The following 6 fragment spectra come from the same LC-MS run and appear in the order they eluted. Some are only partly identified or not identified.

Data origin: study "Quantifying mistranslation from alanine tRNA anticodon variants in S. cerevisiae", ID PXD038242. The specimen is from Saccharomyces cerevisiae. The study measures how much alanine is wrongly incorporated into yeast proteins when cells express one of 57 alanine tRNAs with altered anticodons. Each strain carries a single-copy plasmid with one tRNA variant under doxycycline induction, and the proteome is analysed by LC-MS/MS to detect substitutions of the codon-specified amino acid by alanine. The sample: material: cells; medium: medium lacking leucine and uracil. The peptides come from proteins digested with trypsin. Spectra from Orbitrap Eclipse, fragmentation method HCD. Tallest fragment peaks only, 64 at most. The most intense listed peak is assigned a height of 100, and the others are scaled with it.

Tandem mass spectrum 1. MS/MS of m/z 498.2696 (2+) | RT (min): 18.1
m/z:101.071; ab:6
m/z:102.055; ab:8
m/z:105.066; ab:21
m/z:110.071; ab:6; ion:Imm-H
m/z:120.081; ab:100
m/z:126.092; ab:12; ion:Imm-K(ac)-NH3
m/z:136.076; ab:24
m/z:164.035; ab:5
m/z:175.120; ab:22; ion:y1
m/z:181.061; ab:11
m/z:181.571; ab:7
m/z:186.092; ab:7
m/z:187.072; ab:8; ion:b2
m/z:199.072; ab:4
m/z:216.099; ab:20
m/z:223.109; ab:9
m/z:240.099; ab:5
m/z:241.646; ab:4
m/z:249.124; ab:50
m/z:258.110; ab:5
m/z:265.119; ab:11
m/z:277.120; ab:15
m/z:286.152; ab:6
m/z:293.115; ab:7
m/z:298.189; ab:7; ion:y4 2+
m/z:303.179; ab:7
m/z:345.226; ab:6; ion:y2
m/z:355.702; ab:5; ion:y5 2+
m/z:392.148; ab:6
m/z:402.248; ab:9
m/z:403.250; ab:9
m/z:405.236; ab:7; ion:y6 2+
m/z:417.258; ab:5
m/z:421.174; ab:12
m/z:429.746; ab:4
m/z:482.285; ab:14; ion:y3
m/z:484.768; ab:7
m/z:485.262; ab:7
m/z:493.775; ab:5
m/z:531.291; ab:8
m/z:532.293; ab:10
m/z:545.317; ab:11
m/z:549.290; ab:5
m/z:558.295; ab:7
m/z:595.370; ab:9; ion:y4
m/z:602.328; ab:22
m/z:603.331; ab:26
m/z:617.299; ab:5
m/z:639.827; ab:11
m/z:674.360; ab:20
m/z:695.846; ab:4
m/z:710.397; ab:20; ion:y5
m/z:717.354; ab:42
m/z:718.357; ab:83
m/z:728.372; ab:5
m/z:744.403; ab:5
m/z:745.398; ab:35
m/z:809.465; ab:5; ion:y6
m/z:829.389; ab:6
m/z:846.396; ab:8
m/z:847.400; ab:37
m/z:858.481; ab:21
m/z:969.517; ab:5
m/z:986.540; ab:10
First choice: ADVDLHK[+42.0106]R
Reliability: highly likely, 90%
Alternatives: none
Precursor mass error: +5.1 ppm; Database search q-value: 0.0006; Organism: Saccharomyces cerevisiae; Order taken from the database: A1-D2
Apparently also in the isolation window: FEDAEVQR (2+), giving b2 277.120, y2 303.179, b3 392.148, y3 402.248, y4 531.291, y5 602.328, y6 717.354, y7 846.396

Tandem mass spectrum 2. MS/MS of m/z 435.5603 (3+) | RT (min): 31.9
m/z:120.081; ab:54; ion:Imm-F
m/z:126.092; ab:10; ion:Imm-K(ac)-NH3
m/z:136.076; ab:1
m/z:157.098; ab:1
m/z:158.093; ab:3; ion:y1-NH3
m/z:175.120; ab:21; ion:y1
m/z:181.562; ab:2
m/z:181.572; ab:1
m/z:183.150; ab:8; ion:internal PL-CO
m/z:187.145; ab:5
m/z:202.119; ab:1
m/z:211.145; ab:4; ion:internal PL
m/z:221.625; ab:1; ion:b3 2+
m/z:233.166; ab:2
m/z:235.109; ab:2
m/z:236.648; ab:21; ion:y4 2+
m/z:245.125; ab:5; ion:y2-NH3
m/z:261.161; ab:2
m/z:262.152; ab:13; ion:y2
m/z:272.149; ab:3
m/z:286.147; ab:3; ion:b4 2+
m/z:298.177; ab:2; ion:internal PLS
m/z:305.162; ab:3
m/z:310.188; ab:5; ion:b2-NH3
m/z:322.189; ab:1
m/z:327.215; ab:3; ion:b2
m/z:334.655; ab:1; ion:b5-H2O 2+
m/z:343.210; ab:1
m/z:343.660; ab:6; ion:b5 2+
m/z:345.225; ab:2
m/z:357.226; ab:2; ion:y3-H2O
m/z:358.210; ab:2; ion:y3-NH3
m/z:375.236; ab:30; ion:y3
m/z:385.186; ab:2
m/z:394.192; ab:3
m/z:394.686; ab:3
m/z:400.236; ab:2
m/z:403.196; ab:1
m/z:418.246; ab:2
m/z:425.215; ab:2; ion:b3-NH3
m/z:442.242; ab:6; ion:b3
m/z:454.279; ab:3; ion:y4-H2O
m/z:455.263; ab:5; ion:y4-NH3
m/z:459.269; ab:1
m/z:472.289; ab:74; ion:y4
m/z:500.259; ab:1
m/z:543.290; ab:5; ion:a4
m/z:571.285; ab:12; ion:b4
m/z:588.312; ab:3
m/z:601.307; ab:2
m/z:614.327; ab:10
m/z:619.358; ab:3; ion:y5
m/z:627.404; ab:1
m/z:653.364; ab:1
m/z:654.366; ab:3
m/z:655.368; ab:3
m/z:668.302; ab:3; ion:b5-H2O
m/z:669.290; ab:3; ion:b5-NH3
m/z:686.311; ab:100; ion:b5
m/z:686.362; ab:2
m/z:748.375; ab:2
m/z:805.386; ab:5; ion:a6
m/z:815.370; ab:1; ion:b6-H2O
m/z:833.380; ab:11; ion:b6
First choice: K[+42.0106]RDEDFPLSR
Reliability: more likely than not, 70%
Alternatives: [+42.0106]-KRDEDFPLSR, less likely, 30%
These differ only in where the modification sits.
Organism: Saccharomyces cerevisiae

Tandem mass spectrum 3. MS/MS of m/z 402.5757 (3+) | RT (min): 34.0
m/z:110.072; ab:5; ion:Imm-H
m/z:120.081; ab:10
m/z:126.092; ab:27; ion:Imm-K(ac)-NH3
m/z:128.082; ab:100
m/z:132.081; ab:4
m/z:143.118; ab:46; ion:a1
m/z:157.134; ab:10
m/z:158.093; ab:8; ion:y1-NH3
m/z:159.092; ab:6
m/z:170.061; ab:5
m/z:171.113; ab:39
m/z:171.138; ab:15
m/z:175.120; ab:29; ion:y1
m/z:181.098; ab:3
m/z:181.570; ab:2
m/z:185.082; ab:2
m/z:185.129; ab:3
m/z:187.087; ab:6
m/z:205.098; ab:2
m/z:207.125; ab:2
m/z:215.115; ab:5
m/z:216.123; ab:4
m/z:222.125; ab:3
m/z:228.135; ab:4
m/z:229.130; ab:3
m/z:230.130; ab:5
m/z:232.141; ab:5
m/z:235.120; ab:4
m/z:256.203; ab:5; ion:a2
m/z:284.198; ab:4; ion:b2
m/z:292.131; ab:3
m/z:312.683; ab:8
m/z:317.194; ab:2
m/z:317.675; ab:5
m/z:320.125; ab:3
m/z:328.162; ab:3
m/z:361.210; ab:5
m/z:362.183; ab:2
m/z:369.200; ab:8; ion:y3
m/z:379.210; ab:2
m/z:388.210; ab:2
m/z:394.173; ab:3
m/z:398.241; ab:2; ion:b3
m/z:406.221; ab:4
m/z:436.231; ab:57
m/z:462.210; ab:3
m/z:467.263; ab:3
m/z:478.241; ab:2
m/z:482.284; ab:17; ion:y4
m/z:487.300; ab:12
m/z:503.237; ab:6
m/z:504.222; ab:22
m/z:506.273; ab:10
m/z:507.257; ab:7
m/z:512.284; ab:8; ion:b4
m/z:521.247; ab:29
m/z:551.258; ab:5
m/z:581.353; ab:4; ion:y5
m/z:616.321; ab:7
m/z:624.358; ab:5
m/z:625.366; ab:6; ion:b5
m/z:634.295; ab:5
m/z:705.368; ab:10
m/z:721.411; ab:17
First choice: K[+42.0106]INNLVIGHR
Reliability: almost certain, 98%
Alternatives: none
Precursor mass error: +1.0 ppm; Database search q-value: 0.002; Organism: Saccharomyces cerevisiae; Order taken from the database: K1-I2, G8-H9

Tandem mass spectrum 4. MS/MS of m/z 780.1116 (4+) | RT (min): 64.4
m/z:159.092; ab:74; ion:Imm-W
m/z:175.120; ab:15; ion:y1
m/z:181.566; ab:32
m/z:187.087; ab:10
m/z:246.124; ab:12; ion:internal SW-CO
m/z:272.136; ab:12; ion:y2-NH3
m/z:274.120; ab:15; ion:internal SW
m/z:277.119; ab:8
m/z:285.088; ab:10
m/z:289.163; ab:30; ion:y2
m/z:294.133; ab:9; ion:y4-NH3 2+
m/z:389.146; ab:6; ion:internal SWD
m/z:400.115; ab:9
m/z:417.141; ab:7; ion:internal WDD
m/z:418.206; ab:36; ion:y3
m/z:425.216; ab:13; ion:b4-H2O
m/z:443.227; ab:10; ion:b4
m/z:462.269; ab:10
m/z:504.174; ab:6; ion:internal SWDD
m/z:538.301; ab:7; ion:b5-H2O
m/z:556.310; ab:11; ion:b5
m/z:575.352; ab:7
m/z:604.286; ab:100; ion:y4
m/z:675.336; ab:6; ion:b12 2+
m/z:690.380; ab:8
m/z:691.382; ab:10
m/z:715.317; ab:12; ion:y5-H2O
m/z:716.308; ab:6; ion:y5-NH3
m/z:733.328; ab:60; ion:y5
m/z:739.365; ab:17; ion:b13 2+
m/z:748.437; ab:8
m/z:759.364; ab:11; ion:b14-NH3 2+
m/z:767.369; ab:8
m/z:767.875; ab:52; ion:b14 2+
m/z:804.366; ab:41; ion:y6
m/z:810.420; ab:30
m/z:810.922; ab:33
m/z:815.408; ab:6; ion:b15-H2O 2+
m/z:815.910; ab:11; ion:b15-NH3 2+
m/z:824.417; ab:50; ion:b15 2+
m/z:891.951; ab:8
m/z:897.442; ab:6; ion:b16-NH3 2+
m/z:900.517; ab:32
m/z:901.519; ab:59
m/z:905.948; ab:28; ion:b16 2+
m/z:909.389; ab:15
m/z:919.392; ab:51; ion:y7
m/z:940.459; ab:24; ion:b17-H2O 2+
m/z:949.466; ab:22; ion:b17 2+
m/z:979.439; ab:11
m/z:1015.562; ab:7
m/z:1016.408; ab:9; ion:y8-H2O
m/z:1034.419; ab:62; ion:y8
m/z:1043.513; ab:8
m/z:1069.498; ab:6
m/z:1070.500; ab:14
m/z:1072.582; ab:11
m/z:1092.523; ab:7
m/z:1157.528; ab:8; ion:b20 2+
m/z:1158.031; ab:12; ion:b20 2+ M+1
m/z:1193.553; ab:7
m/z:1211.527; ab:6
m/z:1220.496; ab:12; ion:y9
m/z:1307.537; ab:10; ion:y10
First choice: GNTK[+42.0106]IIGSHHDFQGLYSWDDAEWENR
Reliability: highly likely, 95%
Alternatives: [+42.0106]-GNTKIIGSHHDFQGLYSWDDAEWENR, less likely, 5%
These differ only in where the modification sits.
Precursor mass error: +5.1 ppm; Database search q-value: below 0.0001; Organism: Saccharomyces cerevisiae; Order taken from the database: G1-K4, I6-F12

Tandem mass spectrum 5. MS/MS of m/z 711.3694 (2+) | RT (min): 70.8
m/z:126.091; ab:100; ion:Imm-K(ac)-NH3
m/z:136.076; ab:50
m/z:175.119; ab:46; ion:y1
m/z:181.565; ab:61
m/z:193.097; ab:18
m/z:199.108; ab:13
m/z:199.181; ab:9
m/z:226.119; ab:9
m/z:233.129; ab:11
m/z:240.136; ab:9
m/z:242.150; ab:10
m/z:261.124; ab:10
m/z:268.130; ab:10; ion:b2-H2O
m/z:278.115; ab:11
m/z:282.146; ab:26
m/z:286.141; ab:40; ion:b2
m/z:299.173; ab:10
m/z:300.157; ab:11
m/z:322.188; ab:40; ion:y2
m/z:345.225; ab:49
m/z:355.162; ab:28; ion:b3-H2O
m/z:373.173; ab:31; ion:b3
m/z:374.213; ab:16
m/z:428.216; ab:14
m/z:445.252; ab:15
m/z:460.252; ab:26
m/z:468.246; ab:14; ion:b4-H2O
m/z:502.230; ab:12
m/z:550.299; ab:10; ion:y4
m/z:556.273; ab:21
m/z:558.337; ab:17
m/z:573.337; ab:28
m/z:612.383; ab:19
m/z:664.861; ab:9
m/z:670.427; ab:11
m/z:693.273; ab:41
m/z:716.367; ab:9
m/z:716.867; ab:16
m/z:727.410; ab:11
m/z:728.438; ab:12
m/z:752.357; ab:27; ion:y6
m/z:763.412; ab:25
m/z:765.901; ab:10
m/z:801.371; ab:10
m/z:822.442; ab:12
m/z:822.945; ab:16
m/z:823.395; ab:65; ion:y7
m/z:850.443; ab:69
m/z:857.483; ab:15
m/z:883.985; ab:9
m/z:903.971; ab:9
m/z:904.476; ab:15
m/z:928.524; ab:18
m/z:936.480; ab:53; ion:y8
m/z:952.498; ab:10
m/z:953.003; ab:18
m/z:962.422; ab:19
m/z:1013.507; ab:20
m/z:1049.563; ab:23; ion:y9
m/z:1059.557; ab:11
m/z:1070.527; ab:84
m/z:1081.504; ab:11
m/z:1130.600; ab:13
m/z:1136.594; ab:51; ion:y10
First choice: DK[+42.0106]SLLASDLDFR
Reliability: almost certain, 99%
Alternatives: none
Precursor mass error: +3.1 ppm; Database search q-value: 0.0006; Organism: Saccharomyces cerevisiae; Order taken from the database: D1-K2, S7-D8, L9-D10

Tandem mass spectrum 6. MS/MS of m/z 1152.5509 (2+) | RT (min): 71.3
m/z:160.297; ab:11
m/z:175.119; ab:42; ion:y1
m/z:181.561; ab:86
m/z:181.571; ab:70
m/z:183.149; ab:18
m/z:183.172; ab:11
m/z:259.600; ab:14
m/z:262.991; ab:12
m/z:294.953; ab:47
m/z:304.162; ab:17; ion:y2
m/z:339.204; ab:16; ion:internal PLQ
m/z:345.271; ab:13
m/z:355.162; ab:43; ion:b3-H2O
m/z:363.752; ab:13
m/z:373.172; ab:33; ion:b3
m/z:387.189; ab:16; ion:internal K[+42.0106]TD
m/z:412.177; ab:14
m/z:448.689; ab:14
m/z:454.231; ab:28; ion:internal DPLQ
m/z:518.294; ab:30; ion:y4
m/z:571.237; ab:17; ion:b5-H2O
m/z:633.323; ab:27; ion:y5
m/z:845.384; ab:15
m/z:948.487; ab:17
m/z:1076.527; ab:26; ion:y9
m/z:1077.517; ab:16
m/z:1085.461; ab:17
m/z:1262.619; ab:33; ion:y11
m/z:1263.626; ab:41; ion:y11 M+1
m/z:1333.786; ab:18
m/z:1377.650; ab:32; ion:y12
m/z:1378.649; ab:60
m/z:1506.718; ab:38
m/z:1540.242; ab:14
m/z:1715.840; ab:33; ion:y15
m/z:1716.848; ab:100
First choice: DSK[+42.0106]TDPLQDSVENSIDTIER
Reliability: highly likely, 90%
Alternatives: none
Precursor mass error: +4.7 ppm; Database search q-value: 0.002; Organism: Saccharomyces cerevisiae; Order taken from the database: D1-K3, T4-D5, P6-Q8, S10-V11, E12-I15, T17-I18